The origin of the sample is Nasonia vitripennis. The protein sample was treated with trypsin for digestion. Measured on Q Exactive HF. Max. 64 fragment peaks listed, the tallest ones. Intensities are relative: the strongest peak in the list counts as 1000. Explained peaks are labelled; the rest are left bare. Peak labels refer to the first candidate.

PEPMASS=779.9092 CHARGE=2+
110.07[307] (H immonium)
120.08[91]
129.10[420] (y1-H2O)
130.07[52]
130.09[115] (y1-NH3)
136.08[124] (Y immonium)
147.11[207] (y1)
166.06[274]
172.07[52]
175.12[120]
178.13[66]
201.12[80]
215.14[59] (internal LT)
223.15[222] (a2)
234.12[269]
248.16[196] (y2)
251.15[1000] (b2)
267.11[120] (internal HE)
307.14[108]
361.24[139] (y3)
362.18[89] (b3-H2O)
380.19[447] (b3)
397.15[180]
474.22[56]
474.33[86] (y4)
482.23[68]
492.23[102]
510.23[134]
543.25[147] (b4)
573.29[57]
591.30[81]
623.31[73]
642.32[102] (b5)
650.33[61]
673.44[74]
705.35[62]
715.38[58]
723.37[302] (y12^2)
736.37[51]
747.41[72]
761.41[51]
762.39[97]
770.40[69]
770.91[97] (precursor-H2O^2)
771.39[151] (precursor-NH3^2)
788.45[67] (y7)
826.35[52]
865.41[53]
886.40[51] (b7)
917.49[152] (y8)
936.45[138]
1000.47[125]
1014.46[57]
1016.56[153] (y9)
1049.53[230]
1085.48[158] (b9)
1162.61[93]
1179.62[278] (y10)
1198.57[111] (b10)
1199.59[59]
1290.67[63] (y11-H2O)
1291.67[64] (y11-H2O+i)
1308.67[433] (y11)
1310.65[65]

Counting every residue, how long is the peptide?
Residue count: 13.

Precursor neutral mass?
1557.804 Da, found by subtracting 1.00728 from the m/z and multiplying the difference by 2.

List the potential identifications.
LHEYVEDQALLTK, probability 0.99
Likely interfering peptide: DGSHILAETQSLC[+57.0215]K (2+), giving y2 307.14 | b4 397.15 | b5 510.23 | b6 623.31 | y6 736.37 | y7 865.41 | y8 936.45 | y9 1049.53 | y10 1162.61